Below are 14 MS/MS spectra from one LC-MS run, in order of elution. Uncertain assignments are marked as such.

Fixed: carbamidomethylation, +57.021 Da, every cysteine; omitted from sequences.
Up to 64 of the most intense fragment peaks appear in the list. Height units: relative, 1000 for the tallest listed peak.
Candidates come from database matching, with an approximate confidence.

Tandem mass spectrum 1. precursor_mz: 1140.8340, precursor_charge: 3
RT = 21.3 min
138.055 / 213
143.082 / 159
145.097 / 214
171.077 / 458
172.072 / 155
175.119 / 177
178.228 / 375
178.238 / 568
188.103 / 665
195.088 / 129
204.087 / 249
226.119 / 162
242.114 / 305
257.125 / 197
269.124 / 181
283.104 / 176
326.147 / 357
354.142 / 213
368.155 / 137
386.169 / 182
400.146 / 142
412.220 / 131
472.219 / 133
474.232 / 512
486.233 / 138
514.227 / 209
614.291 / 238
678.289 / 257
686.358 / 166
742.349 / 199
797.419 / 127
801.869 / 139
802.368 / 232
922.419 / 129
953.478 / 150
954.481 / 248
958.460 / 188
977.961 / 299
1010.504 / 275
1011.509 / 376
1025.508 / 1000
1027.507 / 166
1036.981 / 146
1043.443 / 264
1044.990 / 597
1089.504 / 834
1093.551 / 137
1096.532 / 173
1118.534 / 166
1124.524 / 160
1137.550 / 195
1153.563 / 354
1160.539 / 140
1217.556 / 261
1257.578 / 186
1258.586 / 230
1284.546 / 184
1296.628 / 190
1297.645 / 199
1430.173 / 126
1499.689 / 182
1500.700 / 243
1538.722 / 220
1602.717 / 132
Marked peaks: none
Proposed sequence: no confident match
Measured neutral mass: 3419.480 Da

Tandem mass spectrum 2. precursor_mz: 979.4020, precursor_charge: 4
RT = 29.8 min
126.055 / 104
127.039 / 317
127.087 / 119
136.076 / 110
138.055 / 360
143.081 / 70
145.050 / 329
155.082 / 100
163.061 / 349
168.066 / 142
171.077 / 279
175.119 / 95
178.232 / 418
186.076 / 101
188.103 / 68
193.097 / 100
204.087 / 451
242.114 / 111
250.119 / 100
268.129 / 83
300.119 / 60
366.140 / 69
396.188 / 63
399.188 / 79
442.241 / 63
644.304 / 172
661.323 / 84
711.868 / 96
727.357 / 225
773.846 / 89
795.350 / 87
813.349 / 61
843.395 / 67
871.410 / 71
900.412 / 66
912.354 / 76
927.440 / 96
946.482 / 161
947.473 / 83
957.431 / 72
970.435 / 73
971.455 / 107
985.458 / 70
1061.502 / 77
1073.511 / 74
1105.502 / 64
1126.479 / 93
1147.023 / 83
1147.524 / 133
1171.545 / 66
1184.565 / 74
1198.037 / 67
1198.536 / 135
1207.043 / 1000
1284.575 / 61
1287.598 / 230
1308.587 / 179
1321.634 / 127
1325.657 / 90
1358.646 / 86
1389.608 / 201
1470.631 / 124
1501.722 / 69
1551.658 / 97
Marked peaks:
136.076	imm Y
138.055	HexNAc fragment
168.066	HexNAc-2H2O
175.119	y1
186.076	HexNAc-H2O
204.087	HexNAc
366.140	HexHexNAc
644.304	y10²⁺
946.482	y7
1061.502	y8
1105.502	Y0²⁺
1207.043	Y1²⁺
1287.598	y10
1308.587	Y2²⁺
1389.608	Y3²⁺
1470.631	Y4²⁺
1501.722	y12
1551.658	Y5²⁺
Proposed sequence: YRCN(+1702.58)DTIPEDYETHQLR as its M+2 isotope
Confidence: 90%
Measured neutral mass: 3913.579 Da (M+2 peak); Order not fixed by the main ion series: Y1-D5, T6-I7, P8-E9, Y11-L16

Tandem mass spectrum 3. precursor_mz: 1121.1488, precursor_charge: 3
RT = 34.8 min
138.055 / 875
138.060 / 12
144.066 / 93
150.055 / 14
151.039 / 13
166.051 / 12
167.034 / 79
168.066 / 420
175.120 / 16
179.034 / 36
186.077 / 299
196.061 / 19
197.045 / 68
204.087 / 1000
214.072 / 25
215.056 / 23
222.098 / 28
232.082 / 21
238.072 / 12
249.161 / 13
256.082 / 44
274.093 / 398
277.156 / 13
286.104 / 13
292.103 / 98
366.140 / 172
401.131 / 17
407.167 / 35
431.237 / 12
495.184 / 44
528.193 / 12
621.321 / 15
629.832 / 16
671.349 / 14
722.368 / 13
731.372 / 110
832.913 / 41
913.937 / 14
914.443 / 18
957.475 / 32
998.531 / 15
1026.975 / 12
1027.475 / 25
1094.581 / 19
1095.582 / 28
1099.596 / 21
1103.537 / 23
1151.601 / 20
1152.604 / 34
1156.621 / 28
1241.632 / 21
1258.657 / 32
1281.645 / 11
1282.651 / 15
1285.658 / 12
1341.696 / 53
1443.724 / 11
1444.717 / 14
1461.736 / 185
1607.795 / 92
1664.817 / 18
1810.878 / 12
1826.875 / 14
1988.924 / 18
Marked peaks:
138.055	HexNAc fragment
144.066	HexNAc fragment
168.066	HexNAc-2H2O
175.120	y1
186.077	HexNAc-H2O
204.087	HexNAc
249.161	a2
274.093	NeuAc-H2O
277.156	b2
292.103	NeuAc
366.140	HexHexNAc
528.193	Hex2HexNAc
629.832	Y0²⁺
731.372	Y1²⁺
832.913	Y2²⁺
913.937	Y3²⁺
914.443	Y3²⁺+i
1258.657	Y0
1461.736	Y1
1607.795	Y1+Fuc
1664.817	Y2
1810.878	Y2+Fuc
1826.875	Y3
1988.924	Y4
Proposed sequence: LYLDHNN(+2100.76)LTR as its M+2 isotope
Confidence: 90%
Measured neutral mass: 3360.425 Da (M+2 peak); Order not fixed by the main ion series: L1-Y2, L3-T9

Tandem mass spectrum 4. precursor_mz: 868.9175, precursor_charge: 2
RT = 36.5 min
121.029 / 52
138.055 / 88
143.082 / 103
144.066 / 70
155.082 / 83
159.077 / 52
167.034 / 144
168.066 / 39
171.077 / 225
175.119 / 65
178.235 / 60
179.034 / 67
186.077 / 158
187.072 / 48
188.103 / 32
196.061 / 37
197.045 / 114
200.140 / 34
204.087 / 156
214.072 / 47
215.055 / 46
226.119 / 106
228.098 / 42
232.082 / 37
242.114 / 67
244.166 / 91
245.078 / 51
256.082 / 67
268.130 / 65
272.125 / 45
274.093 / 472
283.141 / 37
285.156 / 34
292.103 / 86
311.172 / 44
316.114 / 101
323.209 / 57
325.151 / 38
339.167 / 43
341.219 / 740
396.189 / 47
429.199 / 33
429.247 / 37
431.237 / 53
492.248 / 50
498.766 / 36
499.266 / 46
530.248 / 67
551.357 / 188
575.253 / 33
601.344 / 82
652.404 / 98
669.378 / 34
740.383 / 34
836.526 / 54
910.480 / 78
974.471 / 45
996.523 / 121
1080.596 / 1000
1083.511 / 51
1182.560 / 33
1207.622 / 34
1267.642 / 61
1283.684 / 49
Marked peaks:
138.055	HexNAc fragment
144.066	HexNAc fragment
168.066	HexNAc-2H2O
186.077	HexNAc-H2O
204.087	HexNAc
244.166	y2
245.078	b2
274.093	NeuAc-H2O
292.103	NeuAc
316.114	b3
323.209	y3-H2O
341.219	y3
429.199	b4
530.248	b5
551.357	y5
652.404	y6
740.383	b7
836.526	y8
1080.596	Y0
1283.684	Y1
Proposed sequence: DEAIT(+656.23)PLPPK
Confidence: 90%
Error: +3.8 ppm; Measured neutral mass: 1735.820 Da; Order not fixed by the main ion series: D1-E2, P6-L7, P9-K10

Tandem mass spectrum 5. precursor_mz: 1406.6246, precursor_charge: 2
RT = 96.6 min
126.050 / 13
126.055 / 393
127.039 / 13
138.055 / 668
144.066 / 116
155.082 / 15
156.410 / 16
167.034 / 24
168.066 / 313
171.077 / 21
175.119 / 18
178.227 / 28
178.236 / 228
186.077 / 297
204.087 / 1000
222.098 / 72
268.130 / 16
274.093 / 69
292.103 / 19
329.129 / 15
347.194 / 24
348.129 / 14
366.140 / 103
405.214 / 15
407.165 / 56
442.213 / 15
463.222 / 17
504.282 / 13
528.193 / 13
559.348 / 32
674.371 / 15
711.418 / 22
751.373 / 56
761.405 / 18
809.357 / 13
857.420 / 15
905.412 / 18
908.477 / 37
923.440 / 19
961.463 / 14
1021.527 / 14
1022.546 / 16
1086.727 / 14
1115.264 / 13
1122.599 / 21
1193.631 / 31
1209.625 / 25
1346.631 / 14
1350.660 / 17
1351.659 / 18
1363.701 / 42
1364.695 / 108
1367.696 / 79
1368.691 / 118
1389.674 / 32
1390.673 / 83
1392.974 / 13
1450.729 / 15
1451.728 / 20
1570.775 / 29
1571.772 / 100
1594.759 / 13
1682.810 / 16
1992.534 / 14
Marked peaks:
138.055	HexNAc fragment
144.066	HexNAc fragment
168.066	HexNAc-2H2O
186.077	HexNAc-H2O
204.087	HexNAc
329.129	b3-H2O
347.194	y3
366.140	HexHexNAc
442.213	b4-H2O
463.222	internal-LFSD
528.193	Hex2HexNAc
559.348	y5
674.371	y6
761.405	y7
809.357	b7
905.412	b8-NH3
908.477	y8
1122.599	y10
1367.696	Y0
1368.691	Y0+i
1570.775	Y1
Proposed sequence: NMTLFSDLVAEK, glycosylated (about 1445 Da of glycan, composition uncertain)
Confidence: 90%
Measured neutral mass: 2811.235 Da

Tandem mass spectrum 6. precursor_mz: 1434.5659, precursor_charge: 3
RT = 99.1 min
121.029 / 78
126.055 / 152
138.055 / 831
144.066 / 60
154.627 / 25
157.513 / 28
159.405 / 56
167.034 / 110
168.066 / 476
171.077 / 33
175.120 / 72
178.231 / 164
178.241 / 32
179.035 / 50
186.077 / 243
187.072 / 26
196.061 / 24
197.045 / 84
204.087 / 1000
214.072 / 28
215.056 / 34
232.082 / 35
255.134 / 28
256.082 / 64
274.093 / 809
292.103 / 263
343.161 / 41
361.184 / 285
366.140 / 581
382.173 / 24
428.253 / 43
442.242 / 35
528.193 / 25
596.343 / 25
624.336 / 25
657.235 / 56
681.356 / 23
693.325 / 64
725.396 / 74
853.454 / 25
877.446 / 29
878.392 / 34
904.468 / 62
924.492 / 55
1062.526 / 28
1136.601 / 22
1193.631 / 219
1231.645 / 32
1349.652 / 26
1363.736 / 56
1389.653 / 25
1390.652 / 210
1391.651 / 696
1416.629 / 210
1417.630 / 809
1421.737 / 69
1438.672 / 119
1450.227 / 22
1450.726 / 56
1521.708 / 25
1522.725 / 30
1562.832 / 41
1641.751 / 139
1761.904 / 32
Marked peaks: none
Proposed sequence: unassigned
Measured neutral mass: 4300.676 Da

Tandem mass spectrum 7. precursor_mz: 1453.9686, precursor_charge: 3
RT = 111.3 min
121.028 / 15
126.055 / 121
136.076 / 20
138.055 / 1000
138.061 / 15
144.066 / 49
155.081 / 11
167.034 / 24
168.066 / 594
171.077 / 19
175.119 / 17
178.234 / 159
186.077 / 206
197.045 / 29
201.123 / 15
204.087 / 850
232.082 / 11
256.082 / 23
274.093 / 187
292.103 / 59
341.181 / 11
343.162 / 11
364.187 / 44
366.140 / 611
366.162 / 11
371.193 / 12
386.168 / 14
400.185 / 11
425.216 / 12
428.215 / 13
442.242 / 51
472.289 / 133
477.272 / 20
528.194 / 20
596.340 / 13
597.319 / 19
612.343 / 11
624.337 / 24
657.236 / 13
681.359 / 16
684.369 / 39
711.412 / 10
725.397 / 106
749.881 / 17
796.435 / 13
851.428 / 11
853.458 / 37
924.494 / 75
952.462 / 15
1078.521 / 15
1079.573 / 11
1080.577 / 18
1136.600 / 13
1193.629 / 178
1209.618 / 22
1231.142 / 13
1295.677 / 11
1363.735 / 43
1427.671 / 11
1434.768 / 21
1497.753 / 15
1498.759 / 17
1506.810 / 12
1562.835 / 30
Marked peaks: none
Proposed sequence: no reliable match
Measured neutral mass: 4358.884 Da

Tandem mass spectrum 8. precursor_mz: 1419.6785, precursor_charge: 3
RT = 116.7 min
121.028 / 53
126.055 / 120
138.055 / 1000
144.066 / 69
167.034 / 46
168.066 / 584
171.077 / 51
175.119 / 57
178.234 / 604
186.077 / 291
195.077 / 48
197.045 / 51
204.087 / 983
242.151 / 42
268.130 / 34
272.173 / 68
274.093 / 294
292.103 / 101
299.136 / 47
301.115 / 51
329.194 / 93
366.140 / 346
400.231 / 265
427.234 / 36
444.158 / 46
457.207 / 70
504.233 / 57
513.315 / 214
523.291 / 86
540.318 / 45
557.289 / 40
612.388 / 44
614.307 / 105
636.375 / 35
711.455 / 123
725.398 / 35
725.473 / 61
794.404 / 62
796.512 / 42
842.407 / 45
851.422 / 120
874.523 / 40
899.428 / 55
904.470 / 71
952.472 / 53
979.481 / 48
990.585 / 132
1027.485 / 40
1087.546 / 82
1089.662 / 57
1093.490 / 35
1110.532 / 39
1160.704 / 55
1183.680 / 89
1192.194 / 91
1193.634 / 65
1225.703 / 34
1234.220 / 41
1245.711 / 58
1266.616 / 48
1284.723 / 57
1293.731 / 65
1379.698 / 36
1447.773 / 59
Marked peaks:
138.055	HexNAc fragment
144.066	HexNAc fragment
168.066	HexNAc-2H2O
175.119	y1
186.077	HexNAc-H2O
204.087	HexNAc
242.151	b2
274.093	NeuAc-H2O
292.103	NeuAc
366.140	HexHexNAc
400.231	y4
427.234	internal-NALQ
513.315	y5
523.291	b5-NH3
540.318	b5
612.388	y6
636.375	b6-NH3
725.473	y7
796.512	y8
990.585	y10
1089.662	y11
1160.704	y12
1192.194	Y0²⁺
1293.731	Y1²⁺
Proposed sequence: QLINALQIN(+1872.65)NTAVGHALVLPAGR as its M+1 isotope
Confidence: 90%
Measured neutral mass: 4256.014 Da (M+1 peak); Order not fixed by the main ion series: Q1-L2, I3-A5, L6-T11, G14-H15, P20-G22

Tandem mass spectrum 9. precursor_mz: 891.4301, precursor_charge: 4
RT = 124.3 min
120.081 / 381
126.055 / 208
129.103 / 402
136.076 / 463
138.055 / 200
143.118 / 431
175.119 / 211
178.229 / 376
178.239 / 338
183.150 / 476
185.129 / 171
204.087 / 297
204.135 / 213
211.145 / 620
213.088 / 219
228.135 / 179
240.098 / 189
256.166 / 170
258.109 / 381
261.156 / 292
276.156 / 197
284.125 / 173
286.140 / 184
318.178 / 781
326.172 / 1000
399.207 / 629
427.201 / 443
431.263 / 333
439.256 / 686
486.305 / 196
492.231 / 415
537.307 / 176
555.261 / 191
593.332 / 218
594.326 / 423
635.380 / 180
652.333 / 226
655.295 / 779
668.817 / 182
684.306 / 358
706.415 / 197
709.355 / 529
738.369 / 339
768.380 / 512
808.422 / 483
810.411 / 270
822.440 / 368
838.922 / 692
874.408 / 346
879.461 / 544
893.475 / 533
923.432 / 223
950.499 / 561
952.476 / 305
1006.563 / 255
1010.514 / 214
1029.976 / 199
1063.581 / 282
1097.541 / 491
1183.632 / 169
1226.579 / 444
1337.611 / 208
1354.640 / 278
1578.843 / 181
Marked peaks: none
Proposed sequence: no reliable match
Measured neutral mass: 3561.691 Da

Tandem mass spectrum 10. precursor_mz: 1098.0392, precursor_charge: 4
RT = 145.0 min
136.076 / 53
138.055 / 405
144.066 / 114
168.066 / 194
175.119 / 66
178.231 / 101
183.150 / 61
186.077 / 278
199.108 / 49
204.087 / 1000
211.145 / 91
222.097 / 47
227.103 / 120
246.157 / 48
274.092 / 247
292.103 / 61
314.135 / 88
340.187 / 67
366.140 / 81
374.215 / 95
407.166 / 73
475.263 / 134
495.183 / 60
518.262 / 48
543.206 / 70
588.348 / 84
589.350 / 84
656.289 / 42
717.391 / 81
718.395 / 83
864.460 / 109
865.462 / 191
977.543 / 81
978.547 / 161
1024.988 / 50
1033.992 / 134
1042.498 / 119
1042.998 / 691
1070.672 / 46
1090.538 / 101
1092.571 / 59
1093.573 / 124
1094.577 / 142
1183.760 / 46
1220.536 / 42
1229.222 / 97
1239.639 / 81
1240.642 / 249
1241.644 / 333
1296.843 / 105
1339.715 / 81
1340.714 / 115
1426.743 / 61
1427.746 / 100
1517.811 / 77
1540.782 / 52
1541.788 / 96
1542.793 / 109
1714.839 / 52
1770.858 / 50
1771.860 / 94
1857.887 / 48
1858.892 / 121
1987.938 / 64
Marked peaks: none
Proposed sequence: no peptide assigned
Measured neutral mass: 4388.128 Da

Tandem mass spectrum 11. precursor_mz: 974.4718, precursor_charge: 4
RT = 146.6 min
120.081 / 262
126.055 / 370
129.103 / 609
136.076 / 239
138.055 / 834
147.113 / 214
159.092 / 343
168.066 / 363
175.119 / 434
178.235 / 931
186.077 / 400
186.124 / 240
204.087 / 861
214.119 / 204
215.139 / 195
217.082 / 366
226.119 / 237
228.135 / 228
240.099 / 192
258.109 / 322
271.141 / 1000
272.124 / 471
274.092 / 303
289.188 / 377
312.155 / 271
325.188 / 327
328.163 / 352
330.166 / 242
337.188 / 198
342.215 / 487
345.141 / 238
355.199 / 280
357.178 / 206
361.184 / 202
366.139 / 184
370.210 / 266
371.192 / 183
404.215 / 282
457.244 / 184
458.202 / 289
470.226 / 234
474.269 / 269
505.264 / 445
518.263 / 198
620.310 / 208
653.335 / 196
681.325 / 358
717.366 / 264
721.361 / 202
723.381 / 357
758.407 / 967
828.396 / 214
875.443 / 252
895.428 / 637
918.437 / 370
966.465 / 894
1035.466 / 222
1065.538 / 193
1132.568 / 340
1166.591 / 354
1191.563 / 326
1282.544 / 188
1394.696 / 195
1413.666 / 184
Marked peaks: none
Proposed sequence: unidentified
Measured neutral mass: 3893.858 Da

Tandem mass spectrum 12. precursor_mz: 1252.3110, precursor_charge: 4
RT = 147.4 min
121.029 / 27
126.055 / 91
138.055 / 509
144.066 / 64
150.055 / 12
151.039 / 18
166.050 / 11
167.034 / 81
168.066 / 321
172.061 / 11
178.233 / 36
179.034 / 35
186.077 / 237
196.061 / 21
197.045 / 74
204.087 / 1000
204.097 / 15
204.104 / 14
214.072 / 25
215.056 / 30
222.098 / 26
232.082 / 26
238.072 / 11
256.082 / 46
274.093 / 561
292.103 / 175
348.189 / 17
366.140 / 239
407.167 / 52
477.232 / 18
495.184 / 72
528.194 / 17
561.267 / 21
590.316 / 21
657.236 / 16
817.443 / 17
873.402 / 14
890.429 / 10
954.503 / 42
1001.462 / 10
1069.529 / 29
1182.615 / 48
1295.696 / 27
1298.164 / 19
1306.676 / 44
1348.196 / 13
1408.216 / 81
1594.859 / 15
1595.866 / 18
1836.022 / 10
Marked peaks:
138.055	HexNAc fragment
144.066	HexNAc fragment
168.066	HexNAc-2H2O
186.077	HexNAc-H2O
204.087	HexNAc
348.189	y3
366.140	HexHexNAc
477.232	y4
528.194	Hex2HexNAc
561.267	b5
590.316	y5
817.443	y7
873.402	b8-NH3
890.429	b8
954.503	y8
1001.462	b9-NH3
1069.529	y9
1182.615	y10
1295.696	y11
1306.676	Y0²⁺
1408.216	Y1²⁺
1594.859	y13
1595.866	y13+i
1836.022	y15
Proposed sequence: AFENVTDLQWLILDHNLLENSK carrying about 2394 Da of N-glycan of unsettled composition
Confidence: 90%
Measured neutral mass: 5005.215 Da

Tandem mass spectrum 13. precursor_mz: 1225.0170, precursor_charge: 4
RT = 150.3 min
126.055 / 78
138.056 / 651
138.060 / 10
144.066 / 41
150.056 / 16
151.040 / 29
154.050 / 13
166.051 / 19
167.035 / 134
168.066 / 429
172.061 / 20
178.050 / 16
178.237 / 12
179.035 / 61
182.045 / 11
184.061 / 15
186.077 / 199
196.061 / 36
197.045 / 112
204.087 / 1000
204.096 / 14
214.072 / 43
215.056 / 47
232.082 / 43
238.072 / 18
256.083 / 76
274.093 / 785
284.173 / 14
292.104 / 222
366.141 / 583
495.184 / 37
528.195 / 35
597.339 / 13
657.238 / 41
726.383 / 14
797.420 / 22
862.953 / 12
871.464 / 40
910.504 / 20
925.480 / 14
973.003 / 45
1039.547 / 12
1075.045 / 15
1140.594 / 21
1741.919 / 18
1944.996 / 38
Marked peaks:
138.056	HexNAc fragment
144.066	HexNAc fragment
168.066	HexNAc-2H2O
186.077	HexNAc-H2O
204.087	HexNAc
274.093	NeuAc-H2O
284.173	y2
292.104	NeuAc
366.141	HexHexNAc
528.195	Hex2HexNAc
597.339	y5
657.238	HexHexNAcNeuAc
726.383	y6
797.420	y7
871.464	Y0²⁺
910.504	y8
973.003	Y1²⁺
1039.547	y9
1140.594	y10
1741.919	Y0
1944.996	Y1
Proposed sequence: GLGFNLTELAEAEIHK with an N-glycan of about 3155 Da, composition not settled
Confidence: 90%
Measured neutral mass: 4896.039 Da

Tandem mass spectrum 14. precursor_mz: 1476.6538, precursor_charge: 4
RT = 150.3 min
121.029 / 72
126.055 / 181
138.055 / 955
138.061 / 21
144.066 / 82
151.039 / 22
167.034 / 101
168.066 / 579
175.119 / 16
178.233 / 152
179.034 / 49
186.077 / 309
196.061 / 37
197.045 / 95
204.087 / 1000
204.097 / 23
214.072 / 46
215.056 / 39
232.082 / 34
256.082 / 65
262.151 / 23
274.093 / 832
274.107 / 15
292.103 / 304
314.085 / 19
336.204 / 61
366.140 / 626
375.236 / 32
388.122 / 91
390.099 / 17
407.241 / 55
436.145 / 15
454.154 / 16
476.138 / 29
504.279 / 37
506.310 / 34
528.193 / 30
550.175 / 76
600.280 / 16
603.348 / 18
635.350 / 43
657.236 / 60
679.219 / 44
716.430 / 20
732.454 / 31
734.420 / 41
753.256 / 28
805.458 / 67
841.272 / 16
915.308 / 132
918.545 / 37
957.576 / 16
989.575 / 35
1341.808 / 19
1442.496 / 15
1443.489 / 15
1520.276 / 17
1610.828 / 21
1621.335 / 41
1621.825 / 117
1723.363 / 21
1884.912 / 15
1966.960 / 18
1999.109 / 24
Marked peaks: none
Proposed sequence: no confident match
Measured neutral mass: 5902.586 Da

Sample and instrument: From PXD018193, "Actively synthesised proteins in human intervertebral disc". Biological source: Homo sapiens. Sample conditions: material: annulus fibrosus; clinical group: adolescent idiopathic scoliosis (young, non-degenerated); treatment: ex vivo explant culture with heavy arginine and lysine in hypoxia (1% oxygen); time: 7 days; medium: arginine- and lysine-free alpha-MEM with 10% dialysed FBS, Arg6 and Lys4. The protein sample was treated with trypsin for digestion. Mass spectrometer Orbitrap Fusion Lumos, fragmentation HCD.